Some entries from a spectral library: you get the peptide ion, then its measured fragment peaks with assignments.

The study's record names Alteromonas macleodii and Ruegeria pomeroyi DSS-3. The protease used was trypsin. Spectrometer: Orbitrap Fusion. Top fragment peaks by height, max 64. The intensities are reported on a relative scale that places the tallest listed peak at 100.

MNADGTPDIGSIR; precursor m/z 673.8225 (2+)
(158.0922, 8%) [y1-NH3],(160.0789, 2%),(171.0760, 4%),(175.1188, 16%) [y1],(185.1646, 5%),(186.0871, 13%) [int. NA],(198.0869, 2%),(201.0690, 16%)
(207.1121, 2%),(212.1027, 8%),(213.0870, 6%) [int. PD],(213.1595, 6%),(218.0957, 4%) [a2],(219.0796, 5%),(229.0639, 13%) [b2-NH3],(244.0917, 2%) [int. ADG]
(246.0902, 46%) [b2],(256.0922, 2%) [int. DGT-H2O],(272.1059, 7%),(274.1023, 2%) [int. DGT],(284.0846, 2%),(288.2021, 3%) [y2],(300.0986, 7%) [b3-NH3],(301.1133, 6%) [int. NAD]
(317.1270, 12%) [b3],(327.1292, 3%),(343.1426, 4%),(375.2363, 2%) [y3],(378.1375, 2%),(379.2127, 6%) [y7++],(396.1494, 3%),(406.1347, 5%)
(415.1263, 6%) [b4-NH3],(424.1465, 6%),(432.1565, 4%) [b4],(432.2558, 16%) [y4],(441.1731, 2%),(449.2434, 2%) [y9-H2O++],(471.1577, 2%),(479.1856, 2%)
(527.1922, 2%),(545.3398, 59%) [y5],(555.1866, 5%),(573.1977, 3%) [b6-NH3],(590.2230, 2%) [b6],(660.3671, 6%) [y6],(667.3224, 3%),(670.3627, 2%)
(740.3953, 4%) [y7-NH3],(757.4187, 100%) [y7],(851.4072, 11%),(858.4663, 9%) [y8],(871.4645, 2%),(897.4800, 6%) [y9-H2O],(915.4882, 44%) [y9],(1012.5034, 5%) [y10-H2O]
(1030.5144, 32%) [y10],(1062.5037, 5%),(1083.5394, 5%) [y11-H2O],(1091.5066, 2%),(1101.5511, 32%) [y11],(1197.5852, 2%) [y12-H2O],(1215.5909, 5%) [y12],(1226.5665, 4%)
Match confidence: 99%

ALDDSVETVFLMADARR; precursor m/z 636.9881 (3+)
(155.0807, 7%),(157.1335, 100%) [a2],(159.0908, 3%),(171.1127, 7%),(173.0920, 9%),(173.1282, 4%) [int. TV-CO],(175.1187, 34%) [y1],(183.1487, 10%)
(185.1284, 34%) [b2],(201.0863, 8%),(201.1228, 17%) [int. TV],(211.1436, 10%),(213.0868, 4%),(215.1389, 8%),(217.0812, 4%),(227.1026, 3%)
(229.1182, 12%) [int. LD],(231.0606, 6%) [int. DD],(246.1561, 3%),(260.0870, 10%),(284.1234, 3%),(300.0811, 10%) [int. DDS-H2O],(300.1539, 13%) [b3],(312.1525, 3%)
(316.0066, 4%),(318.0929, 10%) [int. DDS],(385.2209, 9%),(399.1496, 7%),(402.2572, 24%) [y3],(490.2603, 3%) [y8++],(503.2841, 6%),(517.2948, 9%)
(571.3005, 3%) [y5-NH3],(588.3080, 3%),(590.3201, 17%) [y10++],(616.3642, 8%),(629.2424, 4%),(654.8399, 18%) [y11++],(678.3547, 8%),(684.4010, 13%)
(689.3605, 3%),(695.3448, 3%),(702.0030, 6%),(704.3739, 9%) [y12++],(704.8723, 16%) [y12++ isotope],(719.3666, 4%) [y6],(729.4442, 4%),(741.9075, 3%)
(747.8911, 34%) [y13++],(758.4289, 9%),(788.4088, 4%),(805.4018, 25%) [y14++],(805.9045, 35%) [y14++ isotope],(815.4152, 4%) [y7-NH3],(826.9617, 4%),(827.4653, 7%)
(853.9094, 9%) [y15-H2O++],(854.4096, 10%) [y15-NH3++],(859.4813, 11%),(862.9149, 85%) [y15++],(870.4355, 3%),(881.4366, 9%),(919.4529, 7%) [y16++],(962.4916, 9%) [y8-NH3]
Match confidence: 99%

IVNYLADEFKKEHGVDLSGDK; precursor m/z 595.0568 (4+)
(157.1335, 10%) [int. LA-CO],(175.1189, 16%),(183.1490, 10%),(185.1297, 9%) [int. LA],(185.1648, 100%) [a2],(187.0710, 10%) [int. AD],(197.1283, 7%),(201.1232, 8%) [int. LS]
(213.1596, 39%) [b2],(214.1184, 24%) [int. VN],(215.1389, 12%),(226.1184, 9%),(233.0921, 17%),(233.1646, 51%),(244.1653, 8%),(246.1235, 10%)
(249.1595, 17%),(250.1184, 81%) [int. NY-CO],(261.1594, 16%),(274.1186, 8%),(276.1705, 8%) [int. FK],(278.1134, 34%) [int. NY],(316.1136, 9%) [int. ADE],(319.1611, 13%) [y3]
(327.2024, 9%) [b3],(377.1825, 8%) [int. VNY],(391.1974, 24%) [int. NYL],(406.1926, 18%) [y4],(498.3401, 20%),(519.2766, 22%) [y5],(558.3254, 7%),(586.3423, 11%)
(589.3577, 7%),(592.2891, 10%) [y16+++],(612.3846, 16%),(615.3477, 14%),(629.9874, 9%) [y17+++],(634.3001, 14%) [y6],(656.8456, 8%) [y12++],(684.3393, 8%) [y18+++]
(686.3834, 10%),(690.3663, 8%),(700.3885, 7%),(722.3542, 7%) [y19+++],(727.4055, 12%),(730.3796, 10%) [y13++],(753.3909, 8%),(767.3679, 11%)
(785.4714, 8%),(790.3938, 27%) [y8],(794.9019, 11%) [y14++],(833.4534, 8%),(834.4542, 8%),(841.4537, 15%),(852.4152, 20%) [y15++],(880.4451, 11%)
(887.9341, 51%) [y16++],(927.4536, 19%) [y9],(928.4817, 75%),(944.4753, 34%) [y17++],(1026.0096, 10%) [y18++],(1056.4937, 14%) [y10],(1075.5474, 8%),(1184.5896, 16%) [y11]
Match confidence: 99%

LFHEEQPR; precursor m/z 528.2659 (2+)
(158.0919, 4%) [y1-NH3],(159.0762, 1%),(166.0610, 4%),(171.1490, 10%),(175.1190, 13%) [y1],(199.1437, 3%),(201.0869, 3%),(201.1236, 5%)
(205.0760, 2%),(209.0340, 1%),(218.1498, 4%),(221.1030, 1%),(233.1647, 20%) [a2],(239.1132, 5%) [int. HE-CO],(245.1230, 1%),(249.0978, 7%) [int. HE-H2O]
(255.1448, 14%) [y2-NH3],(257.1394, 4%) [int. FH-CO],(267.1084, 13%) [int. HE],(272.1713, 11%) [y2],(280.0713, 1%),(285.1340, 13%) [int. FH],(293.1122, 1%),(303.1769, 3%)
(354.2251, 1%),(366.1762, 3%),(378.1415, 3%) [int. HEE-H2O],(380.1763, 3%),(380.2106, 3%) [b3-H2O],(383.2051, 1%) [y3-NH3],(396.1513, 2%) [int. HEE],(398.1885, 100%) [y6++]
(400.2303, 11%) [y3],(402.2458, 1%),(403.1795, 1%),(405.7332, 1%),(414.1799, 3%) [int. FHE],(434.2399, 1%),(443.1387, 3%),(444.2180, 3%)
(445.1403, 7%),(455.1258, 1%),(461.2812, 2%),(471.7249, 19%) [y7++],(473.1370, 5%),(475.0770, 2%),(511.2594, 3%) [y4-H2O],(515.3330, 2%)
(524.2112, 5%) [int. HEEQ],(548.2765, 1%),(575.3737, 1%),(581.2936, 3%),(605.3015, 7%),(640.3027, 7%) [y5-H2O],(641.2977, 3%),(643.2166, 4%)
(643.3832, 1%),(658.3141, 68%) [y5],(673.2194, 1%),(676.3340, 3%),(700.4109, 6%),(795.3725, 43%) [y6],(828.4655, 7%),(942.4449, 6%) [y7]
Match confidence: 99%

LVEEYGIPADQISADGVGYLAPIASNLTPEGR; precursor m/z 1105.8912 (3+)
(169.0970, 5%) [int. PA],(175.1191, 6%) [y1],(183.1487, 8%) [int. IP-CO],(185.1654, 5%) [a2],(211.1441, 7%) [int. IP],(213.1597, 6%) [b2],(221.0920, 5%) [int. YG],(229.1178, 4%) [int. VE]
(232.1398, 10%) [y2],(259.0920, 2%) [int. EE],(282.1815, 5%) [int. IPA],(284.1238, 7%) [int. PAD],(301.1499, 2%),(334.1745, 7%) [int. YGI],(342.2020, 4%) [b3],(412.1821, 13%) [int. PADQ]
(422.1562, 5%) [int. EEY],(441.2112, 5%) [y4-NH3],(445.2090, 2%),(458.2351, 42%) [y4],(463.2179, 2%) [int. EYGI],(471.2461, 6%) [b4],(525.2672, 10%) [int. PADQI],(558.2886, 3%)
(559.2837, 16%) [y5],(577.8099, 12%) [y11++],(592.2625, 6%),(613.3355, 2%) [y12++],(658.3967, 4%),(672.3645, 4%) [y6],(691.3281, 13%) [b6],(705.3419, 5%)
(759.3882, 2%),(776.4152, 8%) [a7],(786.4047, 10%) [y7],(798.3613, 9%),(804.4119, 19%) [b7],(855.3877, 6%),(872.4684, 5%),(873.4427, 15%) [y8]
(926.4617, 5%) [y9-H2O],(936.4443, 2%),(944.4824, 18%) [y9],(945.4673, 9%),(954.4583, 6%),(1011.4694, 8%),(1084.4912, 2%),(1137.5958, 5%) [y11-NH3]
(1146.5454, 2%),(1154.6136, 100%) [y11],(1174.5366, 5%),(1208.6477, 2%),(1225.6549, 33%) [y12],(1227.6362, 8%),(1269.6193, 2%),(1287.6230, 4%)
(1338.7352, 15%) [y13],(1340.6854, 5%),(1358.6554, 5%),(1501.7991, 5%) [y14],(1558.8186, 17%) [y15],(1658.8550, 2%),(1714.9016, 2%) [y17],(1989.0115, 2%)
Match confidence: 99%